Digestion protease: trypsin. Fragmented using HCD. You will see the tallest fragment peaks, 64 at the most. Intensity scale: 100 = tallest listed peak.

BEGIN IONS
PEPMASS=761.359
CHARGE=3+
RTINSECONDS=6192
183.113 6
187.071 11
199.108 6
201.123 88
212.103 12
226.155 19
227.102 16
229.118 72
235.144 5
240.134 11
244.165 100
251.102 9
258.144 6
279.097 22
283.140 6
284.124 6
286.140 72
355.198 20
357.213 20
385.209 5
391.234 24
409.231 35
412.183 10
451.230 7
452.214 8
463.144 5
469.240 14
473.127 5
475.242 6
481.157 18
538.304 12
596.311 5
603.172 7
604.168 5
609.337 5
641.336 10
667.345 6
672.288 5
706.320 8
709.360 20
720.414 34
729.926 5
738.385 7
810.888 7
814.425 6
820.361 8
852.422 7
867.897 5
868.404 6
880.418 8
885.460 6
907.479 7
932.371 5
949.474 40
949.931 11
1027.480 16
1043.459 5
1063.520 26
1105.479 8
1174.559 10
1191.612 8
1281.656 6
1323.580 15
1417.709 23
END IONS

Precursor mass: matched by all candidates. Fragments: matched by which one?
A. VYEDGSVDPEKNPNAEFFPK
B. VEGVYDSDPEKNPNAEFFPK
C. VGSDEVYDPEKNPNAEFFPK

B fits best.

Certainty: firm
Matched peaks:
  244.165 y2+ +PK
  391.234 y3+ +F
  538.304 y4+ +F
  667.345 y5+ +E
  738.385 y6+ +A
  852.422 y7+ +N
  949.474 y8+ +P
  475.242 y8++
  1063.520 y9+ +N
  1191.612 y10+ +K
  596.311 y10++
  1417.709 y12+ +PE
  709.360 y12++
  867.897 y15++ +DSD
  1027.480 y18++ +GVY
  229.118 b2+ +VE
  286.140 b3+ +G
  385.209 b4+ +V
  226.155 y2-H2O+
  201.123 a2+
  258.144 a3+
  357.213 a4+
  187.071 internal-EG
  199.108 internal-PE-CO
  212.103 internal-NP
  227.102 internal-PE
  251.102 internal-YD-CO
  279.097 internal-YD
  283.140 internal-PNA
  355.198 internal-PEK
  412.183 internal-PNAE
  469.240 internal-PEKN
  481.157 internal-YDSD
  706.320 internal-PNAEFF
  868.404 y15++ iso1